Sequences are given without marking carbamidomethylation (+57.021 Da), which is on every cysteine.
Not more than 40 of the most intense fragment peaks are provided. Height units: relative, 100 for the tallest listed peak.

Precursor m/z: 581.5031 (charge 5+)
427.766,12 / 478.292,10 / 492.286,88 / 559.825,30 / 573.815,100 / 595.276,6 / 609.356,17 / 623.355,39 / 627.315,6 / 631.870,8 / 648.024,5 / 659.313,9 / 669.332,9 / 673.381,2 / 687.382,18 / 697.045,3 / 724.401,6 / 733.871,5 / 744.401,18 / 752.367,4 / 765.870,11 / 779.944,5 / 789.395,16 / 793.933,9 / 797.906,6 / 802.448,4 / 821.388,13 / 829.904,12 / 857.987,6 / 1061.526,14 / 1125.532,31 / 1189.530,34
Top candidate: SRRDILLEYVQNVKPEFM(+15.99)EM(+15.99)FVK (confidence 0.90)
Modified residues: oxidation on M18 and oxidation on M20
Theoretical neutral mass: 2902.4721 Da
Mass error: +2.4 ppm
Explained intensity: 80%
Backbone bonds with an ion: 9 of 22
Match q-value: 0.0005
Observed mass: 2902.479 Da
Residues the ladder does not order: S1-L7, P15-M18, E19-K23
Ion assignments:
573.815  b9²⁺
492.286  b8²⁺
623.355  b10²⁺
1189.530  y9
1125.532  y9-CH4SO
744.401  b12²⁺
687.382  b11²⁺
821.388  y13-NH3²⁺
427.766  b7²⁺
829.904  y13²⁺
765.870  y12²⁺
659.313  y10²⁺
669.332  y5
793.933  b13²⁺
857.987  b14²⁺
724.401  b6-NH3
797.906  y13-CH4SO²⁺
595.276  y9²⁺
627.315  y10-CH4SO²⁺
733.871  y12-CH4SO²⁺
752.367  y6-CH4SO

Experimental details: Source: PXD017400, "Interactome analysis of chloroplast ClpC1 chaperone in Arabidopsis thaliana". Source organism: Arabidopsis thaliana. Experimental condition: material: rosette leaf, StrepTactin affinity eluate. Enzyme: trypsin. Tandem mass spectra were obtained on Q Exactive.